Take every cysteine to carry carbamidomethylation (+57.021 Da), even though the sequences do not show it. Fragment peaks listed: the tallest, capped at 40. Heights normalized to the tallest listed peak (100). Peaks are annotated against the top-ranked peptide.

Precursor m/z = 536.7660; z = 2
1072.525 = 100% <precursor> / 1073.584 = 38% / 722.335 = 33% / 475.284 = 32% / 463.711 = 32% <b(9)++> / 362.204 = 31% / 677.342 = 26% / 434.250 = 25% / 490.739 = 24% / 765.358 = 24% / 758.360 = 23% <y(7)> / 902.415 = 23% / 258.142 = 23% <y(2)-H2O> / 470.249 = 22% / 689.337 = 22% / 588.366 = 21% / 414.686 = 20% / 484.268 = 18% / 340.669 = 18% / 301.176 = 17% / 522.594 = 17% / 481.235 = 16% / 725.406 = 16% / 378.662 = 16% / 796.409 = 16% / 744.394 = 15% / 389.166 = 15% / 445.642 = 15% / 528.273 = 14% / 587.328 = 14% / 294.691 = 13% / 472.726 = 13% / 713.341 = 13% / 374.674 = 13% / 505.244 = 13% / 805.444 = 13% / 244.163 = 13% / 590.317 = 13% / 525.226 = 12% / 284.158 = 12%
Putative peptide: GEKQAPGEEK, 60%; else anything else, 40%
Observed mass: 1071.517 Da

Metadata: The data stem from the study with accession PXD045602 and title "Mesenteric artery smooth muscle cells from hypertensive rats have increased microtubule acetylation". The sample was sourced from Rattus norvegicus. Sample details: material: mesenteric artery; extract: anti-acetylated tubulin immunoprecipitation, trypsin and Glu-C digest. The proteins were cleaved with trypsin. What were the spectra measured on? timsTOF Pro. Fragment m/z values are singly charged equivalents where a charge could be assigned, and as recorded otherwise.